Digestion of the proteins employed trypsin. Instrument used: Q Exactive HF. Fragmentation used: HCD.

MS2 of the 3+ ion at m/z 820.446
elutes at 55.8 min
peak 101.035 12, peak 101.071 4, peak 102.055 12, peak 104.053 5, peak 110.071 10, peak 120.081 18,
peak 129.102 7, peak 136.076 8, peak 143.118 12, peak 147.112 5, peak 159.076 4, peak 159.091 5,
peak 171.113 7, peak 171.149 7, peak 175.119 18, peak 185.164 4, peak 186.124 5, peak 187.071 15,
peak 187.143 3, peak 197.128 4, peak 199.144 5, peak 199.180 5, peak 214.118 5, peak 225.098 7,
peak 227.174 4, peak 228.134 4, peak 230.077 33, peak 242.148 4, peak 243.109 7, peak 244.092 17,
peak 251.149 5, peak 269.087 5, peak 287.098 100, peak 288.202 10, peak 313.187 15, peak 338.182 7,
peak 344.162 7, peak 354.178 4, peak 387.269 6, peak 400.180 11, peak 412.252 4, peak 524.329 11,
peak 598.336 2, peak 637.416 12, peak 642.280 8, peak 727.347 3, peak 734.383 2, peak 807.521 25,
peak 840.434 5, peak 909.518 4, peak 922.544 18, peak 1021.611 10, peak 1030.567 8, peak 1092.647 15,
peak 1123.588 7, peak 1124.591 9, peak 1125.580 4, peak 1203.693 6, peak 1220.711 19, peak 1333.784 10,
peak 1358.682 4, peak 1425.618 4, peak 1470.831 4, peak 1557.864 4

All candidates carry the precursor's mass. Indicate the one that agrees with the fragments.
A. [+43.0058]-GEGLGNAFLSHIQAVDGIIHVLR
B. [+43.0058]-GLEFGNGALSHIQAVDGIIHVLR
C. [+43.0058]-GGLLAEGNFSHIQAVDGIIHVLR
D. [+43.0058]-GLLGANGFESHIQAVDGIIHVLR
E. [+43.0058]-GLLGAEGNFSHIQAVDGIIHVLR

A
Series b and y, matched ions: 20 for A, 16 for B, 14 for C, 16 for D and 16 for E.

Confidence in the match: 90%
Labelled peaks: 101.035 = b1; 101.071 = imm(Q); 102.055 = imm(E); 110.071 = imm(H); 120.081 = imm(F); 143.118 = internal-GL-CO; 159.076 = internal-EG-CO; 171.113 = internal-GL; 175.119 = y1; 187.071 = internal-EG; 199.180 = internal-II-CO; 225.098 = internal-SH; 227.174 = internal-II; 228.134 = internal-GLG; 230.077 = b2; 242.148 = internal-IQ; 243.109 = internal-GNA; 251.149 = internal-HI; 269.087 = b3-H2O; 287.098 = b3; 288.202 = y2; 313.187 = internal-IQA; 338.182 = internal-LSH; 387.269 = y3; 400.180 = b4; 412.252 = internal-IQAV; 524.329 = y4; 637.416 = y5; 642.280 = b7; 807.521 = y7; 909.518 = y16(2+); 922.544 = y8; 1021.611 = y9; 1030.567 = y19(2+); 1092.647 = y10; 1203.693 = y11-NH3; 1220.711 = y11; 1333.784 = y12; 1470.831 = y13; 1557.864 = y14